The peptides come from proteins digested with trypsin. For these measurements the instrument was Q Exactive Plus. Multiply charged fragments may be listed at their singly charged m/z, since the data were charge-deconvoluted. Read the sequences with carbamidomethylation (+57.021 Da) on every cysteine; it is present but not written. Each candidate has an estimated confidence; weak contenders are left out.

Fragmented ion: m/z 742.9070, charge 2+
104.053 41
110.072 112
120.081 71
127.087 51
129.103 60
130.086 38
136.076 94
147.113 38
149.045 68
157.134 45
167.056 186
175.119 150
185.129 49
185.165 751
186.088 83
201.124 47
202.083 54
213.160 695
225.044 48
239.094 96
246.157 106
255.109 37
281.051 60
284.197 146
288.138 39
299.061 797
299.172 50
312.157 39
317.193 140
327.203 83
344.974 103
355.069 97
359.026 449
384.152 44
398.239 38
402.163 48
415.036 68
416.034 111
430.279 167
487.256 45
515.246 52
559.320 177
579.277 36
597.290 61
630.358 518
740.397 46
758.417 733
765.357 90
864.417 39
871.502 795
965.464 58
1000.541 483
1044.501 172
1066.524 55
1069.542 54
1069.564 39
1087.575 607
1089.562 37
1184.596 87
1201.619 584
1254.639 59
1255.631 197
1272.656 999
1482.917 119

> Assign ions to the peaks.
157.134 = internal LA-CO | 175.119 = y1 | 185.129 = internal LA | 185.165 = a2 | 186.088 = internal AN | 202.083 = internal NS | 213.160 = b2 | 246.157 = y2 | 284.197 = b3 | 299.172 = internal LAN | 317.193 = y3 | 398.239 = b4 | 402.163 = internal ANSE | 430.279 = y4 | 559.320 = y5 | 597.290 = b6-NH3 | 630.358 = y6 | 758.417 = y7 | 871.502 = y8 | 1000.541 = y9 | 1069.564 = y10-H2O | 1087.575 = y10 | 1184.596 = y11-NH3 | 1201.619 = y11 | 1254.639 = y12-H2O | 1255.631 = y12-NH3 | 1272.656 = y12

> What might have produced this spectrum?
1) VLANSELQAELAAR	99%

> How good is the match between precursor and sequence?
Referenced to the computed m/z of 742.9070, the error is 0.0 ppm.

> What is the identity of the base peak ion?
The m/z 1272.656 peak is y12, meaning the last 12 residues (ANSELQAELAAR), charge 1+.

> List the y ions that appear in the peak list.
y1, y2, y3, y4, y5, y6, y7, y8, y9, y10, y11 and y12.